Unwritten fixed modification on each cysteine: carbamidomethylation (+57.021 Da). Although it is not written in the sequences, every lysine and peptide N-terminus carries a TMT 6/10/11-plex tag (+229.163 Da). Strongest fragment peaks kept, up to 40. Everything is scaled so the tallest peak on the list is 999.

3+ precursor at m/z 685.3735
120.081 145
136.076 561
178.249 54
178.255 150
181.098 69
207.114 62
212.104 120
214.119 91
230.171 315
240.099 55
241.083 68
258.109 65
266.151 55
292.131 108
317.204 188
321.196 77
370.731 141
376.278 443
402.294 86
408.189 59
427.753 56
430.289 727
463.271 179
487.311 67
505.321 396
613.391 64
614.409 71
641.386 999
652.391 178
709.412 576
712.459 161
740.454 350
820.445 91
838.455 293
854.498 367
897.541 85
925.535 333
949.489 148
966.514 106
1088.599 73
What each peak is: [(376.278, "y1"), (505.321, "y2"), (652.391, "y3"), (709.412, "y4"), (838.455, "y5"), (966.514, "y6"), (317.204, "b1"), (430.289, "b2"), (641.386, "b4"), (740.454, "b5"), (854.498, "b6"), (925.535, "b7"), (1088.599, "b8"), (487.311, "y2-H2O"), (820.445, "y5-H2O"), (949.489, "y6-NH3"), (402.294, "a2"), (613.391, "a4"), (712.459, "a5"), (897.541, "a7"), (212.104, "int(PN)"), (214.119, "int(NV)"), (240.099, "int(QE-H2O)"), (258.109, "int(QE)"), (292.131, "int(YQ)"), (120.081, "imm. F"), (136.076, "imm. Y"), (230.171, "cleaved tag")]
Candidates: {"SLPNVNAYQEGFEK": "near certain"}
Modifications: only the fixed ones | Error: +4.9 ppm | Bonds covered: 12 of 13 | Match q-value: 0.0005 | Source protein: Nitrate reductase (napA, B8G227) | Species: Desulfitobacterium hafniense | Neutral mass: 2053.099 Da | Termini: one end was not made by the enzyme

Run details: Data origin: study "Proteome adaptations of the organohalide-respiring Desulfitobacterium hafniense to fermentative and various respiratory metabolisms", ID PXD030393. Organism: Desulfitobacterium hafniense DCB-2. The sample: strain: DCB-2; material: cells; extract: OFF-Gel peptide fraction; fraction: 03. The proteins were cleaved with trypsin. Instrument: Orbitrap Fusion Lumos; fragmentation: HCD.